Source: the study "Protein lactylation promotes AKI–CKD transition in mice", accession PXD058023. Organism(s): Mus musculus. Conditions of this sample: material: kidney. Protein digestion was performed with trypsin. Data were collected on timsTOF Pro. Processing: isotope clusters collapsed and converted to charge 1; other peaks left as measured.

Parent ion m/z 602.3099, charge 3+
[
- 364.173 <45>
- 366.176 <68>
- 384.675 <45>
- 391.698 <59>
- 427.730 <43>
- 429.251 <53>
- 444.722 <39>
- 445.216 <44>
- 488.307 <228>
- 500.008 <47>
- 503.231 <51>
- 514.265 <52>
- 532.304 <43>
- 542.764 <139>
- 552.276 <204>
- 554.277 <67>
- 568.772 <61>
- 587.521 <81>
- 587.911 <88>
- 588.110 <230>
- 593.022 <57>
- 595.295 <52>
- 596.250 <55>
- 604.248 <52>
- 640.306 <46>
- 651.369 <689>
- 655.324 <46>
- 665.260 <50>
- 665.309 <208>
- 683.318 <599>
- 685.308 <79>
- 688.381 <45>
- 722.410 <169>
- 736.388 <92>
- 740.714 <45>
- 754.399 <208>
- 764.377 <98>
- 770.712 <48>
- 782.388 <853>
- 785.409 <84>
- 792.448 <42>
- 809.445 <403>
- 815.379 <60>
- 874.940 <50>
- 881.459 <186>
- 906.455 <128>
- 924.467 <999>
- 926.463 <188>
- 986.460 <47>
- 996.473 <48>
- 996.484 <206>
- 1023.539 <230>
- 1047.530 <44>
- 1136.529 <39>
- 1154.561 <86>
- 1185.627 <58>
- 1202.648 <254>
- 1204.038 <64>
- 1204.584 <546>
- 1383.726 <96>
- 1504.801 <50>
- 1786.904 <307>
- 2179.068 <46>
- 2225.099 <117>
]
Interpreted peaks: 488.307 [y4], 651.369 [y5], 722.410 [y6], 809.445 [y7], 924.467 [y8], 1023.539 [y9], 366.176 [b3], 552.276 [b4], 683.318 [b5], 782.388 [b6], 391.698 [b6++], 881.459 [b7], 996.484 [b8], 1154.561 [b10], 906.455 [y8-H2O], 665.309 [b5-H2O], 764.377 [b6-H2O], 1136.529 [b10-H2O], 568.772 [b10-H2O++], 655.324 [a5], 754.399 [a6], 554.277 [internal VHK[Carboxymethyl]M]
Peptide candidates:
1) EVHK[Carboxymethyl]MVVDSAYEVIK	75%
Observed mass: 1803.908 Da